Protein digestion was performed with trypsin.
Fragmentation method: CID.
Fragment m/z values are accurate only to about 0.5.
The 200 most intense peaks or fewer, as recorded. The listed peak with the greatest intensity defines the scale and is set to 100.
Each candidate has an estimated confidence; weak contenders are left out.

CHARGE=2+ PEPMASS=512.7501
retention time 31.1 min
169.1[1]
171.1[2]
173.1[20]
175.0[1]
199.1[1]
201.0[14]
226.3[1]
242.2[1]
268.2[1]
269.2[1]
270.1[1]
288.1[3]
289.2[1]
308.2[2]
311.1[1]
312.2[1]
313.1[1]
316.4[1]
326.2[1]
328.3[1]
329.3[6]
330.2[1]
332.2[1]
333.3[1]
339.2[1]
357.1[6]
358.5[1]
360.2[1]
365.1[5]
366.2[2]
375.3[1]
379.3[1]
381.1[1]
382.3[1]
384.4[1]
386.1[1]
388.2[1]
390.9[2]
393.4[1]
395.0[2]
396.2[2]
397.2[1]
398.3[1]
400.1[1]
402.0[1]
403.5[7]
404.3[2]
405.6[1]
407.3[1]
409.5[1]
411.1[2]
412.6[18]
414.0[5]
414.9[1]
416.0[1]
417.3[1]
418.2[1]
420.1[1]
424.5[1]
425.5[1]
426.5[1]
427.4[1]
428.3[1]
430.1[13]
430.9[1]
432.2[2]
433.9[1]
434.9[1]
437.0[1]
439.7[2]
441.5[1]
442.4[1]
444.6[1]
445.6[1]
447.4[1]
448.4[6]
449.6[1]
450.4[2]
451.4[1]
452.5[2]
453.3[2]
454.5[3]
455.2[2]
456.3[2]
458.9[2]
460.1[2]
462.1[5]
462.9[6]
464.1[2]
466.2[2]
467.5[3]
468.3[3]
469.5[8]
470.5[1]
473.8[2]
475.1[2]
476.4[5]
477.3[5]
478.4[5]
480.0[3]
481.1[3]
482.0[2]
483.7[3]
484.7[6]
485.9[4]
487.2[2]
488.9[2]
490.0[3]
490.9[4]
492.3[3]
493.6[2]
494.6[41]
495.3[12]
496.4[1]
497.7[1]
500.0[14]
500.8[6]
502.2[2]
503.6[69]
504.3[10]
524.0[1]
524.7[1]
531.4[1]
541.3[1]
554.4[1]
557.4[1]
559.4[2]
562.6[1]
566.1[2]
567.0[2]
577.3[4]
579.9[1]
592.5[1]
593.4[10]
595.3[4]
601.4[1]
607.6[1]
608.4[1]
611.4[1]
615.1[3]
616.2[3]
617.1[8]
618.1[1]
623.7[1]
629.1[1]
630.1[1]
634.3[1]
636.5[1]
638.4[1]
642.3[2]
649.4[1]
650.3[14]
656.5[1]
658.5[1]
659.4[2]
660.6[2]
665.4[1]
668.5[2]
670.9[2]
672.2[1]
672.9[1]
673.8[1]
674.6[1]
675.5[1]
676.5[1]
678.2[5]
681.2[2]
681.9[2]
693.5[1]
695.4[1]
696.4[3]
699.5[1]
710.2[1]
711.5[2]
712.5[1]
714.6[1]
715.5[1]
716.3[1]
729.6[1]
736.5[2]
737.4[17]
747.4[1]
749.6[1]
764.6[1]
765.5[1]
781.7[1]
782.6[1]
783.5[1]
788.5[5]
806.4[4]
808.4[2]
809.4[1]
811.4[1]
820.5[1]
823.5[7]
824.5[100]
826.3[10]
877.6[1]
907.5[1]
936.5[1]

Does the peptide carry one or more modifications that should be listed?
Yes, the peptide has a heavy SILAC label on R10.

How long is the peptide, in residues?
10 amino acid residues.

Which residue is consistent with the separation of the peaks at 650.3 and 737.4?
The spacing of 87.1 matches serine (S), whose residue mass is 87.0.

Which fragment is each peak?
329.3 y3 +SGR[+10.0083] | 593.4 y5 +YT | 650.3 y6 +G | 737.4 y7 +S | 824.5 y8 +S | 412.6 y8(2+) | 201.0 b2 +SI | 288.1 b3 +S | 432.2 b5 +SG | 595.3 b6 +Y | 696.4 b7 +T | 806.4 y8-H2O | 577.3 b6-H2O | 173.1 a2 | 503.6 p-H2O(2+)

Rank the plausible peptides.
SISSGYTSGR[+10.0083]
Probability correct: 99%

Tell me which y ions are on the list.
y3, y5, y6, y7 and y8.